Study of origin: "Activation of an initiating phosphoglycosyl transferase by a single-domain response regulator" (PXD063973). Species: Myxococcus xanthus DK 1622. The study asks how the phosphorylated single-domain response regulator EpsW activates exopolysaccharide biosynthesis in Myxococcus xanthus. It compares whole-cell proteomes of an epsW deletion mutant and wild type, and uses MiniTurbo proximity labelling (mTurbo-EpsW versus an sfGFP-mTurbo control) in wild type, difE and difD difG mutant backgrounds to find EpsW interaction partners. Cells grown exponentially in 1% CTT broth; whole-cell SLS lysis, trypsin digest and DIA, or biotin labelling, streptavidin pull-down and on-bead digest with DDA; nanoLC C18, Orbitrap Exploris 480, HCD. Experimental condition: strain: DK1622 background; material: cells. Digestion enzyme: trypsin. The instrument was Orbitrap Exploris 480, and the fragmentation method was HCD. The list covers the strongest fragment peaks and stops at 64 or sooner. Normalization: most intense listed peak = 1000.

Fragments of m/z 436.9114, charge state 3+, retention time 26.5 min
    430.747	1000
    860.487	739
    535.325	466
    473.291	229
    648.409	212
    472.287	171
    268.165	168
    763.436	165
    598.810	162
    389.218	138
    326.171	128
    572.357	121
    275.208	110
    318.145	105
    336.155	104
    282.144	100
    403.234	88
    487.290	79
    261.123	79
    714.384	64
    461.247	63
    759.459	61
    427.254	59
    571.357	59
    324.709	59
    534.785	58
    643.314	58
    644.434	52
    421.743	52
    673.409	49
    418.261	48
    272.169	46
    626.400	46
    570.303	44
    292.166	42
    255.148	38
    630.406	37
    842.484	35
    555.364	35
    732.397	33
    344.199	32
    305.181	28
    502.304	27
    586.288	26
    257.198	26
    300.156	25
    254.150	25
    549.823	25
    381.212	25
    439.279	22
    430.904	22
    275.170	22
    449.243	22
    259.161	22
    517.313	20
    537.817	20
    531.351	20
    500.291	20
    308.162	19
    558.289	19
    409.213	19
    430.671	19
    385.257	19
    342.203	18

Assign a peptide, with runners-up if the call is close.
{"SFTLPDLPYKK": "very strong"}

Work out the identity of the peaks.
430.747 y(7)++
860.487 y(7)+
535.325 y(4)+
648.409 y(5)+
268.165 y(4)++
763.436 y(6)+
389.218 internal PYK
326.171 internal LPD
275.208 y(2)+
318.145 b(3)-H2O+
336.155 b(3)+
487.290 y(8)++
261.123 internal PY
714.384 internal PDLPYK
324.709 y(5)++
643.314 b(6)-H2O+
421.743 y(7)-H2O++
292.166 internal YK
842.484 y(7)-H2O+
502.304 internal LPYK
586.288 internal PDLPY
257.198 y(2)-H2O+
430.904 precursor-H2O+++
449.243 b(4)+
517.313 y(4)-H2O+
537.817 y(9)++
308.162 a(3)+

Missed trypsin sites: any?
Count: 1. Location: after K10.

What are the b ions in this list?
b3 and b4.